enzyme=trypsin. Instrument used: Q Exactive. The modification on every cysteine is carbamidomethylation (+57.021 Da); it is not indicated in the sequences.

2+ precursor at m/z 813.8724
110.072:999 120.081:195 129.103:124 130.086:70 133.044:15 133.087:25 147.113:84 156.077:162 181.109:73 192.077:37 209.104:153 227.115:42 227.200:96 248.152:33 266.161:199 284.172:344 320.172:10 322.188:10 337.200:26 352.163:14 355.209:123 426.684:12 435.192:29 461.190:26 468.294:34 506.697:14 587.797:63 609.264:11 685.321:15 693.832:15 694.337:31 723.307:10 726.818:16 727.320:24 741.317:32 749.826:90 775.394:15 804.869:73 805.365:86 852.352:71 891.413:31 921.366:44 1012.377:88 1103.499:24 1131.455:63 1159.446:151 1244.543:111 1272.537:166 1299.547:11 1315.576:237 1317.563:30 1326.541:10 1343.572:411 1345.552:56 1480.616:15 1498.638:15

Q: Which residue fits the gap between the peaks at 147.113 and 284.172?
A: That is a gap of 137.059, so it matches histidine (H) (residue mass 137.059).

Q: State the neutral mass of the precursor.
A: Neutral mass: 1625.730 Da; formula: (m/z − 1.00728) × 2.

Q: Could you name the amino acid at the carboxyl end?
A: K, that is, lysine.

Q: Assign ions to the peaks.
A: y1 = 147.113, y2 = 284.172, y3 = 355.209, y4 = 468.294, y6 = 775.394, y9 2+ = 587.797, y11 2+ = 693.832, b5 = 609.264, b6 = 723.307, b7 = 852.352, b7 2+ = 426.684, b8 = 1012.377, b8 2+ = 506.697, b9 = 1159.446, b10 = 1272.537, b11 = 1343.572, b12 = 1480.616, y1-H2O = 129.103, y1-NH3 = 130.086, y2-H2O = 266.161, y3-H2O = 337.200, y11-NH3 2+ = 685.321, b11-NH3 = 1326.541, a9 = 1131.455, a10 = 1244.543, a11 = 1315.576, precursor-H2O 2+ = 804.869, precursor-NH3 2+ = 805.365, internal-AH-CO = 181.109, internal-AH = 209.104, internal-LAH = 322.188, imm H = 110.072, imm F = 120.081, imm C(cam) = 133.044

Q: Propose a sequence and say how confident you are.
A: [-17.0265]-QEPDRNECFLAHK
Estimated confidence: 99%